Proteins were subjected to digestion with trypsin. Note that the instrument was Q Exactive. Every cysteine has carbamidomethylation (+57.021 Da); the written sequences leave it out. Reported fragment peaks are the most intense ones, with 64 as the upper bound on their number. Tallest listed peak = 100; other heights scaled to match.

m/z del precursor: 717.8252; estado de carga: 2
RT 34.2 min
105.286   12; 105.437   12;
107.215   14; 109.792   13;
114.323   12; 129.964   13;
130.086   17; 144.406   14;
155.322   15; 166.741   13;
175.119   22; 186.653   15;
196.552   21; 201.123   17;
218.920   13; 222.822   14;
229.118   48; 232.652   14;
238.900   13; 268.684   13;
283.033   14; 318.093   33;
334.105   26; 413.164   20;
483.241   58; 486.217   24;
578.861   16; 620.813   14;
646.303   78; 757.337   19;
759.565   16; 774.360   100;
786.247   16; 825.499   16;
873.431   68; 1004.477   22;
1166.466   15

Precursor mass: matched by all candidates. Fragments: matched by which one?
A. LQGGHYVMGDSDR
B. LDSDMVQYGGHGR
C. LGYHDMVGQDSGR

(B)

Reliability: 99%
Ions assigned: 175.119 y1, 201.123 a2, 229.118 b2, 318.093 int(DSD), 334.105 int(SDM), 413.164 b4-H2O, 483.241 y5, 646.303 y6, 757.337 y7-NH3, 774.360 y7, 873.431 y8, 1004.477 y9